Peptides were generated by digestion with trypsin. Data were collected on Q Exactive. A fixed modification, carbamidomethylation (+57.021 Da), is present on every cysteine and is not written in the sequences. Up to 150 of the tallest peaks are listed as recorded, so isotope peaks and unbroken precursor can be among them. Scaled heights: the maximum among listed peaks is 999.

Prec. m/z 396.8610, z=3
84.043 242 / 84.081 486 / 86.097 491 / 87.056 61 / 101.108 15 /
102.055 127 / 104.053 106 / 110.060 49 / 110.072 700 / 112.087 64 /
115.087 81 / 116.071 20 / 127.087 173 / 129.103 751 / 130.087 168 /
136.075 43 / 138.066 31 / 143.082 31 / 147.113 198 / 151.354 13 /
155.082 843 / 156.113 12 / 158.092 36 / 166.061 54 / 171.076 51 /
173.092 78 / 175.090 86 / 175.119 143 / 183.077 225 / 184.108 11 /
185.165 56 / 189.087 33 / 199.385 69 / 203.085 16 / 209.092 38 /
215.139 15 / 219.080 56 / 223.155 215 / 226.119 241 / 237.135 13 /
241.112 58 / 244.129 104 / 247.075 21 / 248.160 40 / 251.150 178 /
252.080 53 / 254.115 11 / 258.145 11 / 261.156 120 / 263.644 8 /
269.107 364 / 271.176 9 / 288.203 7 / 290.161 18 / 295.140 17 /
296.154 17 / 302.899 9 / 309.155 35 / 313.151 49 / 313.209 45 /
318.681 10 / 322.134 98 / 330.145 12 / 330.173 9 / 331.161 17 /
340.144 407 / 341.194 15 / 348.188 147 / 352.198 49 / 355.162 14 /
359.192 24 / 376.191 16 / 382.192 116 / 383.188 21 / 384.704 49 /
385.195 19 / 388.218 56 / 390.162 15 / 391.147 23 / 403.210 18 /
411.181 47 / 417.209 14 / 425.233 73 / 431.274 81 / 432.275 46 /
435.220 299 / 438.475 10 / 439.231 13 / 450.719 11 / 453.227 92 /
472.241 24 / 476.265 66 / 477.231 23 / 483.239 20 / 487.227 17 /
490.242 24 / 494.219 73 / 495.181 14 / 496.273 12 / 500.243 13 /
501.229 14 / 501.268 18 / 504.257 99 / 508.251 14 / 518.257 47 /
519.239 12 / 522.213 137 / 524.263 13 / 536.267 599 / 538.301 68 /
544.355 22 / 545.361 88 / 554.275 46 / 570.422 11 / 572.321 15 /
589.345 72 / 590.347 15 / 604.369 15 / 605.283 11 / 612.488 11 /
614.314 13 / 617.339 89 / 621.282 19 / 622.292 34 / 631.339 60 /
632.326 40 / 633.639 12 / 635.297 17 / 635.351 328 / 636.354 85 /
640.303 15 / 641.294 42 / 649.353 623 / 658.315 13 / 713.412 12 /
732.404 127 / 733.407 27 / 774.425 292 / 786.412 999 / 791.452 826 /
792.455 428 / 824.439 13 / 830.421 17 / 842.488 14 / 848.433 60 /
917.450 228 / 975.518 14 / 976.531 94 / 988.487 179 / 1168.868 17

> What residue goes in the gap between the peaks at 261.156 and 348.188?
The separation is 87.032, consistent with serine (S) at residue mass 87.032.

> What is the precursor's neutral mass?
1187.561 Da, obtained as 3 × (m/z − 1.00728).

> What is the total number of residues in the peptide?
It has 11 residues.

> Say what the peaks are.
ion	m/z
imm K-NH3	84.081
imm L/I	86.097
imm N	87.056
imm K	101.108
a1	102.055
imm M	104.053
imm H	110.072
AA-CO internal	115.087
y1-H2O	129.103
y1-NH3	130.087
AA internal	143.082
y1	147.113
TS-H2O internal	171.076
a2	173.092
AM-CO internal	175.090
b2-H2O	183.077
TS internal	189.087
AM internal	203.085
IT internal	215.139
HI-CO internal	223.155
MH-CO internal	241.112
a3	244.129
HI internal	251.150
b3-H2O	254.115
y2	261.156
MH internal	269.107
y3-H2O	330.173
y3-NH3	331.161
AMH internal	340.144
y3	348.188
HIT internal	352.198
MHI internal	382.192
y7-H2O^2+	384.704
y7-NH3^2+	385.195
TSSN internal	390.162
AAMH internal	411.181
y4-H2O	417.209
y4	435.220
HITS internal	439.231
y8-NH3^2+	450.719
AMHI internal	453.227
MHIT internal	483.239
y5-H2O	518.257
y5-NH3	519.239
b5-H2O	522.213
y5	536.267
y6-H2O	631.339
y6-NH3	632.326
b6-H2O	635.297
y6	649.353
y7	786.412
y8	917.450
y9	988.487

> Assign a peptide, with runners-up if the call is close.
EAAMHITSSNK (99%)

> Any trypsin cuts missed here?
No.

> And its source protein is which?
Cof-like hydrolase (FUT82_11570, A0A0B7GVP6, Treponema phagedenis), residues 251 to 261.

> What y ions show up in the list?
y1, y2, y3, y4, y5, y6, y7, y8 and y9.

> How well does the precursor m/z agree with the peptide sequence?
+0.6 ppm, based on a calculated m/z of 396.8608.